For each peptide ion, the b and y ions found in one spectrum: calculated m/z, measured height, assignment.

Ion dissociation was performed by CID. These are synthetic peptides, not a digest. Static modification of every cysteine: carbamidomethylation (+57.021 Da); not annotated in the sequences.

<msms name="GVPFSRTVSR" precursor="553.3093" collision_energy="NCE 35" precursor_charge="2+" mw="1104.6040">
<peaks>
  <Peak m_z="175.119" h="7" ion="y1"/>
  <Peak m_z="254.150" h="1" ion="b3"/>
  <Peak m_z="262.151" h="3" ion="y2"/>
  <Peak m_z="353.204" h="2" ion="y6^2"/>
  <Peak m_z="361.219" h="2" ion="y3"/>
  <Peak m_z="373.203" h="2" ion="b7^2"/>
  <Peak m_z="462.267" h="9" ion="y4"/>
  <Peak m_z="475.264" h="100" ion="y8^2"/>
  <Peak m_z="488.250" h="3" ion="b5"/>
  <Peak m_z="524.799" h="3" ion="y9^2"/>
  <Peak m_z="644.352" h="5" ion="b6"/>
  <Peak m_z="705.400" h="2" ion="y6"/>
  <Peak m_z="745.399" h="2" ion="b7"/>
  <Peak m_z="844.468" h="4" ion="b8"/>
  <Peak m_z="852.469" h="2" ion="y7"/>
  <Peak m_z="931.500" h="15" ion="b9"/>
  <Peak m_z="949.521" h="12" ion="y8"/>
</peaks>
</msms>

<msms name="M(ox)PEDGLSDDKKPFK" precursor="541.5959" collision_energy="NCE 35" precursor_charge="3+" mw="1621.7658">
<peaks>
  <Peak m_z="245.095" h="11" ion="b2"/>
  <Peak m_z="324.216" h="29" ion="y5^2"/>
  <Peak m_z="374.138" h="9" ion="b3"/>
  <Peak m_z="381.729" h="49" ion="y6^2"/>
  <Peak m_z="391.234" h="17" ion="y3"/>
  <Peak m_z="439.243" h="6" ion="y7^2"/>
  <Peak m_z="482.759" h="20" ion="y8^2"/>
  <Peak m_z="489.165" h="11" ion="b4"/>
  <Peak m_z="519.329" h="14" ion="y4"/>
  <Peak m_z="567.811" h="37" ion="y10^2"/>
  <Peak m_z="616.777" h="17" ion="b11^2"/>
  <Peak m_z="625.325" h="40" ion="y11^2"/>
  <Peak m_z="647.424" h="6" ion="y5"/>
  <Peak m_z="659.271" h="6" ion="b6"/>
  <Peak m_z="665.303" h="3" ion="b12^2"/>
  <Peak m_z="689.846" h="40" ion="y12^2"/>
  <Peak m_z="738.837" h="100" ion="b13^2"/>
  <Peak m_z="861.329" h="17" ion="b8"/>
  <Peak m_z="976.356" h="11" ion="b9"/>
</peaks>
</msms>

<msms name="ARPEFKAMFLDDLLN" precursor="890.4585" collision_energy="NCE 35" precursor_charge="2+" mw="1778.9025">
<peaks>
  <Peak m_z="359.229" h="2" ion="y3"/>
  <Peak m_z="454.241" h="8" ion="b4"/>
  <Peak m_z="474.256" h="1" ion="y4"/>
  <Peak m_z="539.779" h="2" ion="b9^2"/>
  <Peak m_z="589.283" h="2" ion="y5"/>
  <Peak m_z="596.321" h="5" ion="b10^2"/>
  <Peak m_z="601.309" h="12" ion="b5"/>
  <Peak m_z="653.834" h="18" ion="b11^2"/>
  <Peak m_z="663.842" h="3" ion="y11^2"/>
  <Peak m_z="702.367" h="12" ion="y6"/>
  <Peak m_z="711.348" h="28" ion="b12^2"/>
  <Peak m_z="728.363" h="1" ion="y12^2"/>
  <Peak m_z="729.404" h="14" ion="b6"/>
  <Peak m_z="767.890" h="59" ion="b13^2"/>
  <Peak m_z="776.889" h="6" ion="y13^2"/>
  <Peak m_z="800.441" h="12" ion="b7"/>
  <Peak m_z="824.432" h="100" ion="b14^2"/>
  <Peak m_z="849.435" h="9" ion="y7"/>
  <Peak m_z="854.940" h="9" ion="y14^2"/>
  <Peak m_z="931.482" h="17" ion="b8"/>
  <Peak m_z="980.476" h="1" ion="y8"/>
  <Peak m_z="1051.513" h="4" ion="y9"/>
  <Peak m_z="1078.550" h="11" ion="b9"/>
  <Peak m_z="1179.608" h="5" ion="y10"/>
  <Peak m_z="1191.634" h="11" ion="b10"/>
  <Peak m_z="1306.661" h="9" ion="b11"/>
  <Peak m_z="1326.676" h="4" ion="y11"/>
  <Peak m_z="1421.688" h="14" ion="b12"/>
  <Peak m_z="1534.772" h="4" ion="b13"/>
  <Peak m_z="1552.772" h="5" ion="y13"/>
</peaks>
</msms>

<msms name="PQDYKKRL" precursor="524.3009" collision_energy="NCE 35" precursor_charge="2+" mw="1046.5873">
<peaks>
  <Peak m_z="226.119" h="30" ion="b2"/>
  <Peak m_z="288.203" h="18" ion="y2"/>
  <Peak m_z="341.146" h="34" ion="b3"/>
  <Peak m_z="354.232" h="5" ion="y5^2"/>
  <Peak m_z="411.745" h="8" ion="y6^2"/>
  <Peak m_z="416.298" h="30" ion="y3"/>
  <Peak m_z="458.754" h="46" ion="b7^2"/>
  <Peak m_z="475.775" h="39" ion="y7^2"/>
  <Peak m_z="504.209" h="11" ion="b4"/>
  <Peak m_z="544.393" h="16" ion="y4"/>
  <Peak m_z="632.304" h="11" ion="b5"/>
  <Peak m_z="707.456" h="51" ion="y5"/>
  <Peak m_z="760.399" h="8" ion="b6"/>
  <Peak m_z="822.483" h="100" ion="y6"/>
  <Peak m_z="950.542" h="8" ion="y7"/>
</peaks>
</msms>

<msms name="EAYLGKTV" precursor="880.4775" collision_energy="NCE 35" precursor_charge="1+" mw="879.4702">
<peaks>
  <Peak m_z="347.229" h="9" ion="y3"/>
  <Peak m_z="364.150" h="22" ion="b3"/>
  <Peak m_z="404.250" h="21" ion="y4"/>
  <Peak m_z="477.234" h="25" ion="b4"/>
  <Peak m_z="517.334" h="20" ion="y5"/>
  <Peak m_z="534.256" h="27" ion="b5"/>
  <Peak m_z="662.351" h="38" ion="b6"/>
  <Peak m_z="680.398" h="23" ion="y6"/>
  <Peak m_z="751.435" h="10" ion="y7"/>
  <Peak m_z="763.398" h="100" ion="b7"/>
</peaks>
</msms>

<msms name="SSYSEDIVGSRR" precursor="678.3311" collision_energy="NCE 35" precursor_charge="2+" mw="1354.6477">
<peaks>
  <Peak m_z="338.135" h="3" ion="b3"/>
  <Peak m_z="344.217" h="37" ion="y6^2"/>
  <Peak m_z="401.730" h="19" ion="y7^2"/>
  <Peak m_z="418.252" h="3" ion="y3"/>
  <Peak m_z="425.167" h="4" ion="b4"/>
  <Peak m_z="466.251" h="3" ion="y8^2"/>
  <Peak m_z="475.274" h="7" ion="y4"/>
  <Peak m_z="509.767" h="13" ion="y9^2"/>
  <Peak m_z="554.209" h="2" ion="b5"/>
  <Peak m_z="574.342" h="8" ion="y5"/>
  <Peak m_z="591.299" h="12" ion="y10^2"/>
  <Peak m_z="634.815" h="6" ion="y11^2"/>
  <Peak m_z="669.236" h="100" ion="b6"/>
  <Peak m_z="687.426" h="23" ion="y6"/>
  <Peak m_z="782.320" h="4" ion="b7"/>
  <Peak m_z="802.453" h="4" ion="y7"/>
  <Peak m_z="881.389" h="4" ion="b8"/>
  <Peak m_z="931.496" h="1" ion="y8"/>
  <Peak m_z="1018.528" h="3" ion="y9"/>
  <Peak m_z="1181.543" h="19" ion="b11"/>
</peaks>
</msms>

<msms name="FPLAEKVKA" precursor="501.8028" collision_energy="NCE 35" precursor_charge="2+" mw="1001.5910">
<peaks>
  <Peak m_z="218.150" h="11" ion="y2"/>
  <Peak m_z="245.128" h="15" ion="b2"/>
  <Peak m_z="317.218" h="6" ion="y3"/>
  <Peak m_z="343.697" h="3" ion="b6^2"/>
  <Peak m_z="358.213" h="9" ion="b3"/>
  <Peak m_z="379.742" h="21" ion="y7^2"/>
  <Peak m_z="393.231" h="3" ion="b7^2"/>
  <Peak m_z="428.269" h="82" ion="y8^2"/>
  <Peak m_z="429.250" h="42" ion="b4"/>
  <Peak m_z="445.313" h="56" ion="y4"/>
  <Peak m_z="457.279" h="100" ion="b8^2"/>
  <Peak m_z="558.292" h="6" ion="b5"/>
  <Peak m_z="574.356" h="14" ion="y5"/>
  <Peak m_z="645.393" h="37" ion="y6"/>
  <Peak m_z="686.387" h="10" ion="b6"/>
  <Peak m_z="758.477" h="46" ion="y7"/>
  <Peak m_z="785.456" h="47" ion="b7"/>
  <Peak m_z="855.530" h="6" ion="y8"/>
  <Peak m_z="913.551" h="2" ion="b8"/>
</peaks>
</msms>

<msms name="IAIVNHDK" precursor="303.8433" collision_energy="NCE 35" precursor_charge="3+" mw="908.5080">
<peaks>
  <Peak m_z="147.113" h="1" ion="y1"/>
  <Peak m_z="185.128" h="18" ion="b2"/>
  <Peak m_z="363.201" h="100" ion="y6^2"/>
  <Peak m_z="382.208" h="2" ion="b7^2"/>
  <Peak m_z="399.199" h="84" ion="y3"/>
  <Peak m_z="513.242" h="3" ion="y4"/>
  <Peak m_z="612.310" h="1" ion="y5"/>
</peaks>
</msms>

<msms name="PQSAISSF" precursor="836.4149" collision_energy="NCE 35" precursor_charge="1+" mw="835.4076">
<peaks>
  <Peak m_z="313.151" h="28" ion="b3"/>
  <Peak m_z="340.150" h="4" ion="y3"/>
  <Peak m_z="384.188" h="50" ion="b4"/>
  <Peak m_z="453.234" h="12" ion="y4"/>
  <Peak m_z="497.272" h="100" ion="b5"/>
  <Peak m_z="524.271" h="3" ion="y5"/>
  <Peak m_z="584.304" h="38" ion="b6"/>
  <Peak m_z="611.304" h="16" ion="y6"/>
  <Peak m_z="671.336" h="34" ion="b7"/>
  <Peak m_z="739.362" h="3" ion="y7"/>
</peaks>
</msms>

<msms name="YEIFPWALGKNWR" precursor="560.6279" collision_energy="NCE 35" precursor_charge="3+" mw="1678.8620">
<peaks>
  <Peak m_z="293.113" h="15" ion="b2"/>
  <Peak m_z="406.197" h="3" ion="b3"/>
  <Peak m_z="515.783" h="2" ion="y8^2"/>
  <Peak m_z="564.309" h="2" ion="y9^2"/>
  <Peak m_z="637.843" h="15" ion="y10^2"/>
  <Peak m_z="660.358" h="1" ion="y5"/>
  <Peak m_z="694.385" h="100" ion="y11^2"/>
  <Peak m_z="758.907" h="8" ion="y12^2"/>
</peaks>
</msms>

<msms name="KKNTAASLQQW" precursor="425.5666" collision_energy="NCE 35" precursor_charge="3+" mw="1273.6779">
<peaks>
  <Peak m_z="205.097" h="14" ion="y1"/>
  <Peak m_z="333.156" h="4" ion="y2"/>
  <Peak m_z="471.772" h="19" ion="b9^2"/>
  <Peak m_z="472.288" h="14" ion="b4"/>
  <Peak m_z="535.801" h="100" ion="b10^2"/>
</peaks>
</msms>

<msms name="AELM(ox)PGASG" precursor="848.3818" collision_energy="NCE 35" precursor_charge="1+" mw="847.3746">
<peaks>
  <Peak m_z="314.171" h="2" ion="b3"/>
  <Peak m_z="388.183" h="100" ion="y5"/>
  <Peak m_z="461.206" h="11" ion="b4"/>
  <Peak m_z="535.218" h="10" ion="y6"/>
  <Peak m_z="615.281" h="5" ion="b6"/>
  <Peak m_z="648.302" h="10" ion="y7"/>
  <Peak m_z="686.318" h="61" ion="b7"/>
  <Peak m_z="773.350" h="39" ion="b8"/>
</peaks>
</msms>

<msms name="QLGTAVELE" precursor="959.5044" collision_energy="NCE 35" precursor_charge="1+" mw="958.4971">
<peaks>
  <Peak m_z="299.171" h="1" ion="b3"/>
  <Peak m_z="390.187" h="2" ion="y3"/>
  <Peak m_z="400.219" h="2" ion="b4"/>
  <Peak m_z="471.256" h="7" ion="b5"/>
  <Peak m_z="489.255" h="5" ion="y4"/>
  <Peak m_z="560.293" h="6" ion="y5"/>
  <Peak m_z="570.325" h="19" ion="b6"/>
  <Peak m_z="661.340" h="3" ion="y6"/>
  <Peak m_z="699.367" h="40" ion="b7"/>
  <Peak m_z="718.362" h="21" ion="y7"/>
  <Peak m_z="812.451" h="100" ion="b8"/>
  <Peak m_z="831.446" h="6" ion="y8"/>
</peaks>
</msms>

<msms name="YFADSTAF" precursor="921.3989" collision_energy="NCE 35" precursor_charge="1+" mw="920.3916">
<peaks>
  <Peak m_z="311.139" h="3" ion="b2"/>
  <Peak m_z="382.176" h="3" ion="b3"/>
  <Peak m_z="425.203" h="1" ion="y4"/>
  <Peak m_z="497.203" h="13" ion="b4"/>
  <Peak m_z="540.230" h="3" ion="y5"/>
  <Peak m_z="584.235" h="9" ion="b5"/>
  <Peak m_z="611.267" h="6" ion="y6"/>
  <Peak m_z="685.283" h="27" ion="b6"/>
  <Peak m_z="756.320" h="100" ion="b7"/>
  <Peak m_z="758.336" h="1" ion="y7"/>
</peaks>
</msms>